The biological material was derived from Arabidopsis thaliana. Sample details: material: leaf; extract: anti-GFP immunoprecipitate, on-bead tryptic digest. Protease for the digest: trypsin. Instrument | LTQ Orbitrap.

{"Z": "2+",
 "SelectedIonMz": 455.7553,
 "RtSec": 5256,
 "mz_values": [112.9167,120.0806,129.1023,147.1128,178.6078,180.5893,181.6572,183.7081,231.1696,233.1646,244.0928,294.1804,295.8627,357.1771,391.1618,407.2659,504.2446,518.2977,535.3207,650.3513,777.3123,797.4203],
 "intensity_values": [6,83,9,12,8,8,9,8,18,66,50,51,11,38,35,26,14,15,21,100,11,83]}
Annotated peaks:
ion	m/z
y5	650.3513
imm(F)	120.0806
y6	797.4203
a2	233.1646
y2	294.1804
internal DQ	244.0928
internal DQI	357.1771
internal FDQ	391.1618
y3	407.2659
y4	535.3207
y4-NH3	518.2977
b4	504.2446
y1	147.1128
y1-H2O	129.1023
Possible sequences: {"LFDQIFK": 0.99}
Formula: C45H67N9O11
Theoretical neutral mass: 909.4960 Da
Precursor error: +0.0 ppm
Explained intensity: 88%
Observed mass: 909.496 Da
Order not fixed by the main ion series: none